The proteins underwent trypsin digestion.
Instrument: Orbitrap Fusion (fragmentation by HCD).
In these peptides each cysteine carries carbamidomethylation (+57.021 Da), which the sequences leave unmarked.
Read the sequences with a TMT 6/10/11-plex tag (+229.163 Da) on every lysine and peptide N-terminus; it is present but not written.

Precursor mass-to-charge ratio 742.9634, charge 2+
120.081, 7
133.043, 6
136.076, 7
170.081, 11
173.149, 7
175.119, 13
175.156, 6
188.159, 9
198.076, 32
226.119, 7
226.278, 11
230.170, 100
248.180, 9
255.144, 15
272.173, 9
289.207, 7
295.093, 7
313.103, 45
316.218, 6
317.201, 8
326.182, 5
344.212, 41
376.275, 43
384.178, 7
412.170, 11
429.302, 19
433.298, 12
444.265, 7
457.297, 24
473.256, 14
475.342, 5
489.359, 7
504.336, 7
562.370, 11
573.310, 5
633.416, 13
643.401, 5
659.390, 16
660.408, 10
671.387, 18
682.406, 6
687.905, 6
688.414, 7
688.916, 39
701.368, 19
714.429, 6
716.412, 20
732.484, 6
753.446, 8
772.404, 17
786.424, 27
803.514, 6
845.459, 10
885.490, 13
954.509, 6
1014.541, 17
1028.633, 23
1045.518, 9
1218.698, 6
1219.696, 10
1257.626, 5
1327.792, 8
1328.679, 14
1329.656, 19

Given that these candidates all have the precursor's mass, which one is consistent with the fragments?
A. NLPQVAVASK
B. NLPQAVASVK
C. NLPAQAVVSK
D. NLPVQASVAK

Best fit: B

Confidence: 99%
Peak annotations:
230.17 cleaved tag
316.22 a1
344.21 b1
376.28 y1
429.30 a2
457.30 b2
475.34 y2
562.37 y3
633.42 y4
682.41 b4
732.48 y5
753.45 b5
803.51 y6
1028.63 y8